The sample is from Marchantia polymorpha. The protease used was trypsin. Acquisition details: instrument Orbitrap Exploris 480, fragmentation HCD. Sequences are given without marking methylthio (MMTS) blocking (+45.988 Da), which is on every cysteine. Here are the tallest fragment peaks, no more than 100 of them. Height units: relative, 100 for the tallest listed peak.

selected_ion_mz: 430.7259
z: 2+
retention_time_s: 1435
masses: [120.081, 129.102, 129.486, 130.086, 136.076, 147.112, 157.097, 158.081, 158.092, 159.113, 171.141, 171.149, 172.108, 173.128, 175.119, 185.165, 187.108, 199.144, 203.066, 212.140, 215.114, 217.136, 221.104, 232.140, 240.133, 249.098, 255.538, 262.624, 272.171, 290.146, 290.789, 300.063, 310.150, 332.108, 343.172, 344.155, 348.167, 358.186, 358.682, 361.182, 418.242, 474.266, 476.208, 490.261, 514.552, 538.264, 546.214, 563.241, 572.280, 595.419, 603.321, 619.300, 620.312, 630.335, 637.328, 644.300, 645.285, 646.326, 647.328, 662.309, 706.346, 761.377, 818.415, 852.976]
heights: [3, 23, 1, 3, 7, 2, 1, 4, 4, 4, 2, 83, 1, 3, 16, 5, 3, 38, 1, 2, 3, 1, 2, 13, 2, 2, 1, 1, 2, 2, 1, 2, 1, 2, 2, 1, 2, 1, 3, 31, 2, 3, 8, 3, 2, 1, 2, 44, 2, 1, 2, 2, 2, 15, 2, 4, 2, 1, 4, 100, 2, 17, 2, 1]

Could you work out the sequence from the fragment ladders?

Taking the precursor at m/z 430.7259 with its charge of 2+, we get a neutral mass of 859.437 Da.

y series from the C-terminal end, starting value H2O + H+ (19.018):
y1 175.119: +156.101 = R
y2 232.140: +57.021 = G
y3 361.182: +129.042 = E
y4 476.208: +115.026 = D
y5 563.241: +87.033 = S
y6 662.309: +99.068 = V
y7 761.377: +99.068 = V
End of the y ladder to MH+: 99.07 = V

VVVSDEGR is the matched peptide, and its calculated mass is 859.440 Da.

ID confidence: firm, 99%
Labelled peaks: y_1-NH3 158.092, int VS-CO 159.113, a_2 171.149, y_1 175.119, int VS 187.108, b_2 199.144, int SD 203.066, y_2-NH3 215.114, y_2 232.140, int SDE 332.108, y_3-H2O 343.172, y_3-NH3 344.155, y_3 361.182, y_4 476.208, y_5-NH3 546.214, y_5 563.241, y_6-H2O 644.300, y_6-NH3 645.285, y_6 662.309, y_7 761.377